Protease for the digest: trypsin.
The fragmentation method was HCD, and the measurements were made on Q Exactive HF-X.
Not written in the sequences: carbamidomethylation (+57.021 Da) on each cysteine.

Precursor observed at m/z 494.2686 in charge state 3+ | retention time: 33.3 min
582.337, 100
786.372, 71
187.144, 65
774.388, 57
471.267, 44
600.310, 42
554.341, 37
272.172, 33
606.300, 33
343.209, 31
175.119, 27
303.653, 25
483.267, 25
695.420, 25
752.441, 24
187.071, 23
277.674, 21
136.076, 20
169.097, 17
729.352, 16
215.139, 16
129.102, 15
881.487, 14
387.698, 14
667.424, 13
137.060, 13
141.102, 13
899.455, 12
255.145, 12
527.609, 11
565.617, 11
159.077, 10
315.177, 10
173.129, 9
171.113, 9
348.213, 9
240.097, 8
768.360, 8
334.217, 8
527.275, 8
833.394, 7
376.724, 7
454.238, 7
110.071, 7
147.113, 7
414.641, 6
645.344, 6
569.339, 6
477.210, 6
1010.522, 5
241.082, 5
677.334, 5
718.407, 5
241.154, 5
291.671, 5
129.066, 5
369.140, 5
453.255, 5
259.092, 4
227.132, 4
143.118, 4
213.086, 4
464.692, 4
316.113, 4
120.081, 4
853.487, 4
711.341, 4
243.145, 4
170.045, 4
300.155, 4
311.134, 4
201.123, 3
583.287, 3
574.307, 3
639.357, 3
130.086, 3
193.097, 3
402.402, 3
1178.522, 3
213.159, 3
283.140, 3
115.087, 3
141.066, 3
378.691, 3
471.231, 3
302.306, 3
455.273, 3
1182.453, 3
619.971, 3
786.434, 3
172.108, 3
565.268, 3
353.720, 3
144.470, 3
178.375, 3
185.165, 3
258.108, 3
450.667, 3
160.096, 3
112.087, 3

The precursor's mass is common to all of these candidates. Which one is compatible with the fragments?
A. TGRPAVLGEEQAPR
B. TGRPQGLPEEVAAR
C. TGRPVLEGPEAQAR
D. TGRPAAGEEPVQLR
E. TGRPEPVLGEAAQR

TGRPAVLGEEQAPR, labeled A.

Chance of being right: 99%
Identified fragments: 175.119 -> y1 +R, 272.172 -> y2 +P, 343.209 -> y3 +A, 172.108 -> y3(2+), 471.267 -> y4 +Q, 600.310 -> y5 +E, 729.352 -> y6 +E, 786.372 -> y7 +G, 899.455 -> y8 +L, 159.077 -> b2 +TG, 315.177 -> b3 +R, 483.267 -> b5 +PA, 582.337 -> b6 +V, 291.671 -> b6(2+), 695.420 -> b7 +L, 348.213 -> b7(2+), 752.441 -> b8 +G, 376.724 -> b8(2+), 881.487 -> b9 +E, 1010.522 -> b10 +E, 255.145 -> y2-NH3, 453.255 -> y4-H2O, 454.238 -> y4-NH3, 583.287 -> y5-NH3, 711.341 -> y6-H2O, 768.360 -> y7-H2O, 141.066 -> b2-H2O, 455.273 -> a5, 554.341 -> a6, 667.424 -> a7, 853.487 -> a9, 141.102 -> PA-CO internal, 143.118 -> AV-CO internal, 169.097 -> PA internal, 171.113 -> AV internal, 185.165 -> VL-CO internal, 187.071 -> GE internal, 213.159 -> VL internal, 240.097 -> EQ-H2O internal, 241.082 -> EE-H2O internal, 258.108 -> EQ internal, 259.092 -> EE internal, 300.155 -> LGE internal, 316.113 -> GEE internal, 112.087 -> immonium R-NH3